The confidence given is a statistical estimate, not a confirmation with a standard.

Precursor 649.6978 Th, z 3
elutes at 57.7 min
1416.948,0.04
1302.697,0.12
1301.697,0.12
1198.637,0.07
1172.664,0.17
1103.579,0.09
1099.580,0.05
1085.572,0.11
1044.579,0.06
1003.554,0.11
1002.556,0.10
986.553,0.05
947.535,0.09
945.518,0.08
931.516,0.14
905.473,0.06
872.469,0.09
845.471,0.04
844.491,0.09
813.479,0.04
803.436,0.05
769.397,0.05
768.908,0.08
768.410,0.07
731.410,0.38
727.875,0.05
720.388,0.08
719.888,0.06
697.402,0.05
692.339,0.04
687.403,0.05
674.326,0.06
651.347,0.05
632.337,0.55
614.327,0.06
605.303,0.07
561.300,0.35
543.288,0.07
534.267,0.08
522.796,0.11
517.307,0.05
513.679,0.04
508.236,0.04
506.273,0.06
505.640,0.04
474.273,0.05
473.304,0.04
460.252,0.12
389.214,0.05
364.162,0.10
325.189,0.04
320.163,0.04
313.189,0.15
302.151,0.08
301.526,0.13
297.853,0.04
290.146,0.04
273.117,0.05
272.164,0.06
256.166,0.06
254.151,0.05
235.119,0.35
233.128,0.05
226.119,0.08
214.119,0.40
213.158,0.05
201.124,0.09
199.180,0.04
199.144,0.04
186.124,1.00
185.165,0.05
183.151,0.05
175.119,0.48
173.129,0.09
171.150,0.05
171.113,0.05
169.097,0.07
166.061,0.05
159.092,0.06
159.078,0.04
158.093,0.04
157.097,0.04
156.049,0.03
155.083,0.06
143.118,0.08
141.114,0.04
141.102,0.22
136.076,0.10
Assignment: (+57.02)-GVVVPHEGIASLVATAVDR (moderate, 70%)
Precursor neutral mass: 1946.072 Da
Ions assigned: 143.118 is GI-CO internal; 158.093 is y1-NH3; 159.078 is AS internal; 171.113 is GI internal; 171.150 is VV-CO internal; 173.129 is SL-CO internal; 175.119 is y1; 185.165 is LV-CO internal; 186.124 is a2; 199.144 is VV internal; 201.124 is SL internal; 213.158 is LV internal; 214.119 is b2; 235.119 is PH internal; 273.117 is y2-NH3; 290.146 is y2; 313.189 is b3; 364.162 is PHE internal; 389.214 is y3; 460.252 is y4; 534.267 is PHEGI internal; 543.288 is y5-H2O; 561.300 is y5; 605.303 is PHEGIA internal; 614.327 is y6-H2O; 632.337 is y6; 651.347 is y13^2; 719.888 is y14^2; 720.388 is y14^2 iso1; 731.410 is y7; 768.410 is y15^2; 768.908 is y15^2 iso1; 844.491 is y8; 931.516 is y9; 945.518 is b9; 1002.556 is y10; 1003.554 is y10 iso1; 1085.572 is b11-H2O; 1103.579 is b11; 1172.664 is y12; 1301.697 is y13; 1302.697 is y13 iso1

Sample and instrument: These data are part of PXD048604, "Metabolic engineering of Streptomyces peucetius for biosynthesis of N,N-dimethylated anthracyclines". Species: Streptomyces peucetius subsp. caesius. Digest: trypsin. Fragmentation by HCD; spectra measured on Q Exactive HF.